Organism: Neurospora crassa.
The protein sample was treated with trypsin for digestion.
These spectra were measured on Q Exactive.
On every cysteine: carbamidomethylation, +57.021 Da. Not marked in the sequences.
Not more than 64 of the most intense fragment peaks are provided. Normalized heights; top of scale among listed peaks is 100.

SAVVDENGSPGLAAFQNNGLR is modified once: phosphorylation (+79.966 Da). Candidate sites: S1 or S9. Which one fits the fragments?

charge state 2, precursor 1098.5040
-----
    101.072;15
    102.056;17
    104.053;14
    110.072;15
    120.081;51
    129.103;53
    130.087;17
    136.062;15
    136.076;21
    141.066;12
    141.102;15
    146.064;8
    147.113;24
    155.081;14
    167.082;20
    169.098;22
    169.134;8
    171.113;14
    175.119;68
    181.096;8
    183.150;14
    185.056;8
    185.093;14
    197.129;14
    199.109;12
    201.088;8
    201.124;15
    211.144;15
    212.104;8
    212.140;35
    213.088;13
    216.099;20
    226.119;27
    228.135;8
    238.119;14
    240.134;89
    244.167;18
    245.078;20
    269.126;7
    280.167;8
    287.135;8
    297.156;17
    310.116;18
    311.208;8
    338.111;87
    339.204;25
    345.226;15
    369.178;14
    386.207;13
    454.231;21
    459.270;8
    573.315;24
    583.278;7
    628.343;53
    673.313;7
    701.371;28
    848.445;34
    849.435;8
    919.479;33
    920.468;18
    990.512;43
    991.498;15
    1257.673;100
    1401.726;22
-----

b_3 at 338.111 and y_14 at 1401.726: consistent with S1, not with S9. S(ph)AVVDENGSPGLAAFQNNGLR, modified at S1.

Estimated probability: 99%
Ion assignments: 1257.673 y_12, 240.134 b_3-H3PO4, 338.111 b_3, 175.119 y_1, 120.081 immonium F, 990.512 y_9, 848.445 y_7, 919.479 y_8, 701.371 y_6, 339.204 b_4-H3PO4, 573.315 y_5, 1401.726 y_14, 454.231 b_5-H3PO4, 245.078 DE internal, 167.082 SP-H2O internal, 310.116 a_3, 102.056 immonium E, 345.226 y_3, 101.072 immonium Q, 155.081 PG internal, 171.113 AV internal, 185.093 SP internal, 141.066 b_2-H3PO4, 459.270 y_4, 583.278 b_6-H3PO4